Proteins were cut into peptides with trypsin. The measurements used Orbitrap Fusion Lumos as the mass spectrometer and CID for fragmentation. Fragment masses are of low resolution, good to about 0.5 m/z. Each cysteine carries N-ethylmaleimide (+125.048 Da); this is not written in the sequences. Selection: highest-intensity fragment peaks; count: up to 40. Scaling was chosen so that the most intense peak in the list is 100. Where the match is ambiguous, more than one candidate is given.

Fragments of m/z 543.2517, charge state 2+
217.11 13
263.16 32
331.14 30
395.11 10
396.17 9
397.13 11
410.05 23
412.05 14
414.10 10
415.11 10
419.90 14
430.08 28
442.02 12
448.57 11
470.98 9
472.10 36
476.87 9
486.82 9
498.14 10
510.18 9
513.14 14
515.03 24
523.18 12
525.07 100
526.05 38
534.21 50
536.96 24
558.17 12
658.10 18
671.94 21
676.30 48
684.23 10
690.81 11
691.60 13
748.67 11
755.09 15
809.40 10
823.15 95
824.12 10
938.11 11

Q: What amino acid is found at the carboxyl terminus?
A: Lysine [K].

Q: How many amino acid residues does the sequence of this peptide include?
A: 9 residues.

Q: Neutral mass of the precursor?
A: 1084.489 Da, which is the difference m/z − 1.00728 multiplied by 2.

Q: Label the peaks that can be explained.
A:
y3 +SPK	331.14
y4 +V	430.08
y6 +MD	676.30
y7 +F	823.15
y8 +D	938.11
b2 +FD	263.16
b3 +F	410.05
b6 +MDV	755.09
y6-H2O	658.10
b4-H2O	523.18
y7²⁺ or y4-H2O	412.05
precursor-H2O²⁺	534.21

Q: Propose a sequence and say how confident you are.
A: FDFMDVSPK - firm